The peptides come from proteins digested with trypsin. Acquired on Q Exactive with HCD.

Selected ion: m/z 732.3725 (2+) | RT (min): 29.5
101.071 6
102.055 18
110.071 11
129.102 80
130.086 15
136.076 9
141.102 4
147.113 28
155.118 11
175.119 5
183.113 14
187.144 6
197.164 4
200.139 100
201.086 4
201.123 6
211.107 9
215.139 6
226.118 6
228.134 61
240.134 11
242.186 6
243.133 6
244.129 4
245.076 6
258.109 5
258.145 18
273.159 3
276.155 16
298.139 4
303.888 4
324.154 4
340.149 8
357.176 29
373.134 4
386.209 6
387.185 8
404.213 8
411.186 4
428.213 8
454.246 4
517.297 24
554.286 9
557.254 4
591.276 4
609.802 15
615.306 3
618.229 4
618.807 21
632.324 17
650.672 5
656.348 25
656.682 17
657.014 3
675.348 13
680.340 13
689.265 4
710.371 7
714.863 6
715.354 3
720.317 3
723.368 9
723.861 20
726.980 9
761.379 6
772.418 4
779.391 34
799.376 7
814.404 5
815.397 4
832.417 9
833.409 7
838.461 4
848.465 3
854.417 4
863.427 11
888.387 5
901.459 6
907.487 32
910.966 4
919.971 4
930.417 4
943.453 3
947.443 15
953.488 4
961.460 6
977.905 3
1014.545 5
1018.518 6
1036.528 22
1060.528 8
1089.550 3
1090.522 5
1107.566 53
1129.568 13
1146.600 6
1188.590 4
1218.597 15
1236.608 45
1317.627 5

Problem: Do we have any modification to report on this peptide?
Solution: No, there is none to report.

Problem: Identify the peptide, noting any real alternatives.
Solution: NLEAEKFDLQEK [0.99]

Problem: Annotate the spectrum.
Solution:
101.071	imm Q
102.055	imm E
129.102	y(1)-H2O
130.086	y(1)-NH3
147.113	y(1)
200.139	a(2)
201.086	internal EA
211.107	b(2)-NH3
215.139	internal LE-CO
228.134	b(2)
243.133	internal LE
258.109	internal QE
258.145	y(2)-H2O
276.155	y(2)
340.149	b(3)-NH3
357.176	b(3)
387.185	y(3)-NH3
404.213	y(3)
411.186	b(4)-NH3
428.213	b(4)
454.246	y(7) 2+
517.297	y(4)
554.286	y(9) 2+
557.254	b(5)
609.802	y(10)-H2O 2+
618.807	y(10) 2+
632.324	y(5)
675.348	y(11) 2+
723.368	precursor-H2O 2+
723.861	precursor-NH3 2+
761.379	y(6)-H2O
779.391	y(6)
814.404	b(7)-H2O
815.397	b(7)-NH3
832.417	b(7)
907.487	y(7)
930.417	b(8)-NH3
947.443	b(8)
1018.518	y(8)-H2O
1036.528	y(8)
1060.528	b(9)
1089.550	y(9)-H2O
1107.566	y(9)
1188.590	b(10)
1218.597	y(10)-H2O
1236.608	y(10)
1317.627	b(11)

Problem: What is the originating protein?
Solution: Troponin T, cardiac muscle (TNNT2, P45379), residues 252 to 263.